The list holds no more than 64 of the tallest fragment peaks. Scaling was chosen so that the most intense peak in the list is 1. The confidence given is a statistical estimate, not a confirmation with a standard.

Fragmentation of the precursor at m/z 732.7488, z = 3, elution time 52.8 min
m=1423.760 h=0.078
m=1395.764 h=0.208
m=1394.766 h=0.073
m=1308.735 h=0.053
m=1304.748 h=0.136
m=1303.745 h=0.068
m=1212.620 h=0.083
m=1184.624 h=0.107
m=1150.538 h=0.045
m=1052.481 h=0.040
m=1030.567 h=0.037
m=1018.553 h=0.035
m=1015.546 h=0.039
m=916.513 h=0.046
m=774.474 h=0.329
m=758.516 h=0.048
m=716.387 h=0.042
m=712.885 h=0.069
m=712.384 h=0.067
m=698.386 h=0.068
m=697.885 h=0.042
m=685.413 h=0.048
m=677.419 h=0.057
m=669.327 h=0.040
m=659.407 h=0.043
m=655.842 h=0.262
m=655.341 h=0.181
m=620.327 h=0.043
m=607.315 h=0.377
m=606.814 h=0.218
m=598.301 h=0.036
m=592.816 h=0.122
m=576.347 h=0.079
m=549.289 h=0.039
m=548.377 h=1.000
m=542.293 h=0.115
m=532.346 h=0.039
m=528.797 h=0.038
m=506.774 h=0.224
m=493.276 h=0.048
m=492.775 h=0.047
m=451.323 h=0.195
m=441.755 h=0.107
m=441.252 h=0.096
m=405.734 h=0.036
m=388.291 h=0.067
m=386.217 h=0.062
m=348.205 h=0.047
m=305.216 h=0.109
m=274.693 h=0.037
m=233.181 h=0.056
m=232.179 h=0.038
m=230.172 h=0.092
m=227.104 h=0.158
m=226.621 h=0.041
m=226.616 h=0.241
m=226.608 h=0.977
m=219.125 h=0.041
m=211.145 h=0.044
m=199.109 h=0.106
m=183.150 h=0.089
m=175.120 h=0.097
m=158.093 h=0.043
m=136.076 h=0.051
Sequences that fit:
1) (tmtpro)-RDHPAMAEPLPEPK(tmtpro) | high, 99%
Modified residues: a TMTpro tag on the N-terminus and a TMTpro tag on K14
Chemical formula: C85[13C]14H160N22[15N]4O27S
Error: +10.4 ppm
Matched intensity: 45%
Bond coverage: 11 of 13
Protein's organism: Mus musculus
Neutral mass: 2195.225 Da
What each peak is:
451.32,y1
548.38,y2
274.69,y2^2
677.42,y3
774.47,y4
576.35,b2
405.73,b4^2
441.25,b5^2
506.77,b6^2
542.29,b7^2
1212.62,b8
606.81,b8^2
655.34,b9^2
659.41,y3-H2O
348.21,b3-H2O^2
598.30,b8-NH3^2
685.41,a3
1184.62,a8
305.22,whole tag
441.76,b5^2 iso1
655.84,b9^2 iso1

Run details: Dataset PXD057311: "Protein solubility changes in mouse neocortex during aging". Sampled organism(s): Mus musculus. Conditions of this sample: run type: fraction series; material: neocortex; fraction: basic pH fraction 54. Proteins were digested with trypsin. Acquisition details: instrument Orbitrap Exploris 480, fragmentation HCD.